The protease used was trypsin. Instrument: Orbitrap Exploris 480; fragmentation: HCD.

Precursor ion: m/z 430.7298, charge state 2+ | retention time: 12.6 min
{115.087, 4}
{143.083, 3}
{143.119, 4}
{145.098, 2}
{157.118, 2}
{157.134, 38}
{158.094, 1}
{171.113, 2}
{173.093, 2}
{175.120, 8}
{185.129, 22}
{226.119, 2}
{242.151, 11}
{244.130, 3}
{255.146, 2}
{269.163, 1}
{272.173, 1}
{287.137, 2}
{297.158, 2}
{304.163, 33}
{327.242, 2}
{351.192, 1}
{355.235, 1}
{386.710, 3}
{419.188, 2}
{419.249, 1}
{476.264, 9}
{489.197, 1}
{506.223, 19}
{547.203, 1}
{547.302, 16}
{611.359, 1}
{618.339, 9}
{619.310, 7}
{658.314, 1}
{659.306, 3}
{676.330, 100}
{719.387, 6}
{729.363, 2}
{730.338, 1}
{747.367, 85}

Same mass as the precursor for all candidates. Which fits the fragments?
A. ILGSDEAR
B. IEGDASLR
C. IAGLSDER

Answer: C
b and y ions matched: 2 for A, 2 for B and 10 for C.

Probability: 0.99
Fragment annotation: 143.119 [internal GL-28] | 157.134 [a2] | 158.094 [y1-17] | 171.113 [internal GL] | 175.120 [y1] | 185.129 [b2] | 242.151 [b3] | 287.137 [y2-17] | 304.163 [y2] | 327.242 [a4] | 355.235 [b4] | 419.188 [y3] | 489.197 [y4-17] | 506.223 [y4] | 619.310 [y5] | 658.314 [y6-18] | 659.306 [y6-17] | 676.330 [y6] | 729.363 [y7-18] | 730.338 [y7-17] | 747.367 [y7]
Looks chimeric with: AATAAGFPR, 2+, precursor 431.24. Ions: 143.083 [b2] | 244.130 [b3] | 272.173 [y2] | 476.264 [y4] | 547.302 [y5] | 618.339 [y6] | 719.387 [y7]